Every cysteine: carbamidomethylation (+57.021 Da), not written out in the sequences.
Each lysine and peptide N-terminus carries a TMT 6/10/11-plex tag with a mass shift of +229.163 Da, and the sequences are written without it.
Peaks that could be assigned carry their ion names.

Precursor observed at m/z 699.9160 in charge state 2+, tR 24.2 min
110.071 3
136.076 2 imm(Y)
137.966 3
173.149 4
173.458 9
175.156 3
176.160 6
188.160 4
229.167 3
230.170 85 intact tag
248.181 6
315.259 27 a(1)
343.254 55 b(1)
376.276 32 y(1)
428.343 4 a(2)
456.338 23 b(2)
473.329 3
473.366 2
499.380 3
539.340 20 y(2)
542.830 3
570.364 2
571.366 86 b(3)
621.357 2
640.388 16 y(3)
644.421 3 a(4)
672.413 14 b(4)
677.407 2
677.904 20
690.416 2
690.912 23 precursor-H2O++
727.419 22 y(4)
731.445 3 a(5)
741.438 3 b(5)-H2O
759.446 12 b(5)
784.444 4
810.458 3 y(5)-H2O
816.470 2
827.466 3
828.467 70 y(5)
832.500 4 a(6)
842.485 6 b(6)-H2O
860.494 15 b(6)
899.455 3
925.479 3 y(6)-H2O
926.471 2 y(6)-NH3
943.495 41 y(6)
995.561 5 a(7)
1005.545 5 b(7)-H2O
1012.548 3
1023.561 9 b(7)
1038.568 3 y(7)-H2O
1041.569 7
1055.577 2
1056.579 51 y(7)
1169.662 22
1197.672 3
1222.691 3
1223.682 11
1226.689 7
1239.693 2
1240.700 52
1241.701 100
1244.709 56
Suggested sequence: LLDTSTYK (high)
Calculated monoisotopic mass: 1397.8172 Da
Precursor error: +0.2 ppm
Matched intensity: 64%
Bond coverage: 7 of 7
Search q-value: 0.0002
Protein match: Phosphomevalonate kinase (PMVK, Q15126)
Location: 62-69
Species: Homo sapiens
Neutral mass: 1397.817 Da
Residues the ladder does not order: none

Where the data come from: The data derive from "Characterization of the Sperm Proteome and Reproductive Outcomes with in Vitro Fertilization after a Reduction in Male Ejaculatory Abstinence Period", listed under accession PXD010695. The sample comes from Homo sapiens. The sample: material: sperm from semen; clinical group: normal. The proteins had been digested by trypsin. Spectra were recorded on Orbitrap Fusion using HCD fragmentation.